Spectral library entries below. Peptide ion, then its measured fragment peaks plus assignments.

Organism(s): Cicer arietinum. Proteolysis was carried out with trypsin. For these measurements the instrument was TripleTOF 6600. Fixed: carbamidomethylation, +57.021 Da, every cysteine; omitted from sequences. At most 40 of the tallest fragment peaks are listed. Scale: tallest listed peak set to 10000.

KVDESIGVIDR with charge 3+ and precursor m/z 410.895
110.069/978
129.102/3262 = internal GV-28
141.062/652
143.117/652
147.117/1305
157.098/652 = internal GV
159.081/652
175.120/978 = y1
185.163/652
219.109/652
261.155/1631
279.646/1305
280.168/652 = y5(2+)
290.145/652 = y2
322.689/652
325.193/978 = b3-18
327.161/652
375.240/1169
403.229/10000 = y3
446.254/978
502.313/671
522.248/978
541.259/1631 = b5-18
559.272/5693 = b5
559.319/7446 = y5
579.756/652
580.244/1631
598.248/652
600.354/652
609.294/978
625.368/484
625.414/326
654.311/978
672.361/2937 = b6
672.421/327
720.326/652
729.381/4568 = b7
784.334/652
915.361/272
1038.578/289
Certainty: 99%

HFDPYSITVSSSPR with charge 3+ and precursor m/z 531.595
110.071/1340 = Imm-H
136.078/670 = Imm-Y
157.130/670
161.078/670
173.129/1006 = internal SI-28
187.145/1676
201.123/2012 = internal SI
204.096/670
257.156/672
272.167/1006 = y2
284.166/1340
288.118/1006
330.146/1006
358.188/1006 = y7-18(2+)
374.151/1006
382.150/1006 = b3-18
400.163/2681 = b3
446.233/4358 = y4
472.223/2012 = b8-18(2+)
497.223/1340 = b4
525.599/1006 = precursor-18(3+)
533.270/10000 = y5
614.338/1006 = y6-18
632.339/5815 = y6
633.356/1676
660.282/3396 = b5
662.362/3687
671.869/1340
672.433/1006
719.311/1006
729.295/4358 = b6-18
733.385/7056 = y7
747.317/3687 = b6
842.380/1006 = b7-18
843.398/1340
860.402/3708 = b7
861.378/2012
917.431/909
943.427/3018 = b8-18
961.438/1790 = b8
Certainty: 99%

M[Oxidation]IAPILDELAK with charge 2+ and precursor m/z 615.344
169.102/905
169.134/1809
197.133/1809
233.133/5430 = a2
261.129/5107 = b2
332.161/7485 = b3
342.203/1809 = internal ILD
357.075/2715
453.212/1809
460.271/2715 = y4
575.305/1809 = y5
583.345/2715 = precursor-64(2+)
606.831/754 = precursor-17(2+)
650.903/754
681.369/754
688.375/1809 = y6
734.419/1809
752.422/2715
796.392/754
797.411/754
822.219/754
841.484/754
852.381/754
858.341/754
880.513/754 = y8-18
898.515/2715
898.527/10000 = y8
969.567/9053 = y9
Certainty: 99%

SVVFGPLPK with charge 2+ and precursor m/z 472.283
120.080/416 = Imm-F
129.105/416
147.117/416
155.083/416 = internal GP
159.113/6587 = a2
187.107/4182 = b2
189.085/416
219.153/623
226.156/623 = y2-18
241.152/416
244.164/3325 = y2
268.168/416 = b3-18
286.178/1663 = b3
302.155/416
343.156/208
343.198/208
379.236/1039 = y7(2+)
454.302/730 = y4
486.313/831
494.221/416
511.320/4988 = y5
514.302/416
514.339/208
556.218/208
556.258/208
630.799/416
658.395/6235 = y6
704.368/831
732.350/173
755.360/416
757.458/10000 = y7
770.431/173
771.952/173
778.451/173
831.426/173
894.429/173
911.293/173
1034.553/173
1102.598/184
Certainty: 99%

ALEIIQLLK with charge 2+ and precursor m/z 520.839
120.080/378
129.100/755
130.089/755
147.066/755
147.111/755 = y1
157.133/9082 = a2
179.115/378
185.128/4409 = b2
191.069/378
215.138/944
242.151/944 = internal IQ
243.137/1321
260.199/1132 = y2
281.050/1132
283.050/2642
305.247/944
314.170/1771 = b3
328.967/755
338.199/566
355.240/1747
373.277/2830 = y3
417.036/1321
427.254/1132 = b4
468.327/1132
484.310/1887 = y4-17
501.340/1510 = y4
564.363/378
579.345/378
581.394/566
597.354/566
598.342/378
607.289/189
607.344/189
614.425/4341 = y5
650.335/378
651.351/378
727.511/4150 = y6
797.309/189
838.544/411 = y7-18
856.554/10000 = y7
Certainty: 99%

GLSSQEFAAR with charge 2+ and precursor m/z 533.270
129.104/920
143.118/4211 = a2
171.114/2406 = b2
175.071/1203 = internal SS
175.121/1203 = y1
187.143/1504
189.087/902
215.139/902
246.151/902
258.145/902 = b3
317.194/1804 = y3
352.183/902 = y6-18(2+)
352.679/1203
353.146/902
392.201/602
411.196/602
432.166/602
439.207/902 = y8-18(2+)
460.201/602
464.267/2106 = y4
524.251/902
524.766/1203 = precursor-17(2+)
550.274/1504
553.267/602
593.301/4512 = y5
619.177/732
703.344/902 = y6-18
704.341/904 = y6-17
721.356/3608 = y6
791.394/619
808.395/6313 = y7
809.386/902
824.417/902
849.450/902
851.407/1804
852.427/649
859.407/902
878.403/902 = y8-17
895.427/10000 = y8
896.419/1203
Certainty: 99%